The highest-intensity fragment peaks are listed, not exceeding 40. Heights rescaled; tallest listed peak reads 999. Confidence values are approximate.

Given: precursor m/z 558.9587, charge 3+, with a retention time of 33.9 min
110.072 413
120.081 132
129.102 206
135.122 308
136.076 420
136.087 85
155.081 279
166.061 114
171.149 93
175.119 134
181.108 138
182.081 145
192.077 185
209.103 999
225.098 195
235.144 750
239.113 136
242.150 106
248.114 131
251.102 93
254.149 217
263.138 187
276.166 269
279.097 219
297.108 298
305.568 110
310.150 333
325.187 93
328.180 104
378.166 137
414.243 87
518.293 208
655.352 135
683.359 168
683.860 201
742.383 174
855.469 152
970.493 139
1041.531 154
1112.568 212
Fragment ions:
175.119 y1
276.166 y2
518.293 y4
655.352 y5
328.180 y5++
742.383 y6
855.469 y7
970.493 y8
1041.531 y9
1112.568 y10
683.359 y13++
209.103 b2
310.150 b3
181.108 a2
155.081 PG internal
225.098 SH internal
239.113 HT internal
242.150 VAA internal
254.149 PGV internal
325.187 PGVA internal
110.072 immonium H
683.860 y13++ iso1
Best hit: AHTPGVAADLSHIETR [confident, 99%]
Precursor mass error: +3.4 ppm
Explained intensity: 57%
Bonds covered: 11 of 15
Source protein: Malate dehydrogenase, mitochondrial (Mdh2, P08249)
Peptide ends: one end was not made by the enzyme

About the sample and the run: Derived from Mus musculus. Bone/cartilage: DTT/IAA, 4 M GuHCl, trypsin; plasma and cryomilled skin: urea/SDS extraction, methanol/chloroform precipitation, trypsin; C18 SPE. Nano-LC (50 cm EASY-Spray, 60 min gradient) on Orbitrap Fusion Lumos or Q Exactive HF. Sample details: treatment: pulsed SILAC heavy lysine diet. The proteins underwent trypsin digestion. Ions fragmented via HCD.